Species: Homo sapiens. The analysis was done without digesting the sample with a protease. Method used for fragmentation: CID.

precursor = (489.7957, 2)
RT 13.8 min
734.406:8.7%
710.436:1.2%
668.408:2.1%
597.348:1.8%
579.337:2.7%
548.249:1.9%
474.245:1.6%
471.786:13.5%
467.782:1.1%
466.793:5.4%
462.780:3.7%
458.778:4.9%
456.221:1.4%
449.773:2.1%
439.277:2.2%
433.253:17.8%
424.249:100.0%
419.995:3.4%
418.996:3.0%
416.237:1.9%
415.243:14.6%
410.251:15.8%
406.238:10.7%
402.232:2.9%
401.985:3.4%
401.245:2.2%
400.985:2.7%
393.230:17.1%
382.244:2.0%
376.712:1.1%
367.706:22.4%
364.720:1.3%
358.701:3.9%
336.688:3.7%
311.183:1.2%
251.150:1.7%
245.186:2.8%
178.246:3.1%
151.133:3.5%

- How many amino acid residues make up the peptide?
  9 amino acid residues.

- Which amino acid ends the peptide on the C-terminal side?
  It is leucine or isoleucine (L/I).

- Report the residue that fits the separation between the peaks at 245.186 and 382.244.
  The observed gap, 137.058, agrees with the residue mass of histidine (H), 137.059.

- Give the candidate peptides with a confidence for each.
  {"GPRKGTHLL": "almost certain, 99%"}

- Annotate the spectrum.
  245.186 -> y2, 382.244 -> y3, 668.408 -> y6, 311.183 -> b3, 439.277 -> b4, 597.348 -> b6, 734.406 -> b7, 367.706 -> b7(2+), 424.249 -> b8(2+), 579.337 -> b6-H2O, 358.701 -> b7-H2O(2+), 415.243 -> b8-H2O(2+), 251.150 -> int. HL

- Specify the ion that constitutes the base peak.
  m/z 424.249 is assigned as b8(2+), that is, the first 8 residues (GPRKGTHL), charge 2+.